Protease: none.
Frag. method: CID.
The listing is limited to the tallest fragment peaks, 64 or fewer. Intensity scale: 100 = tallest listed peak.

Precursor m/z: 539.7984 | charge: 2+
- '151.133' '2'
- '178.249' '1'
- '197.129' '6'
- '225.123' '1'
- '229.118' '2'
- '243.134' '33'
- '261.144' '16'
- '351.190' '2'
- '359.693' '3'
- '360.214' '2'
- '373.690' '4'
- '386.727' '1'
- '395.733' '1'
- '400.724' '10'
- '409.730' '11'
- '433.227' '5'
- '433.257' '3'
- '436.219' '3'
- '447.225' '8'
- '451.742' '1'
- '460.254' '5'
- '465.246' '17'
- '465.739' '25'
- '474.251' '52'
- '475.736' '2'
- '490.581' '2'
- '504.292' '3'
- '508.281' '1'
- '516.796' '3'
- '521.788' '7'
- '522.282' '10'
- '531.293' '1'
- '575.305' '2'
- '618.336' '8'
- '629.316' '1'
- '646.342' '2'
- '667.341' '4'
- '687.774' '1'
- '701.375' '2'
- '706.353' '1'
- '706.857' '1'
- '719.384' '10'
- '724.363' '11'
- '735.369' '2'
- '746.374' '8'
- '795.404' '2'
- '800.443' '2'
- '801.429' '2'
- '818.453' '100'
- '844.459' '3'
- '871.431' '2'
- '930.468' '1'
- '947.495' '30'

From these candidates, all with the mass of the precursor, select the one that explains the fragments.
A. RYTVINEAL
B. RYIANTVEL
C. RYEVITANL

RYIANTVEL, listed as B. Matched b and y ions: 2 for A, 12 for B and 2 for C.

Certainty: near certain
Ion assignments: internal VE at 229.118; y2-H2O at 243.134; y2 at 261.144; b6-H2O++ at 351.190; y3 at 360.214; b7-H2O++ at 400.724; b7++ at 409.730; b3 at 433.257; b8-H2O++ at 465.246; b8-NH3++ at 465.739; b8++ at 474.251; b4 at 504.292; y5 at 575.305; b5 at 618.336; y6-NH3 at 629.316; y6 at 646.342; b6-H2O at 701.375; b6 at 719.384; b7-H2O at 800.443; b7-NH3 at 801.429; b7 at 818.453; b8-NH3 at 930.468; b8 at 947.495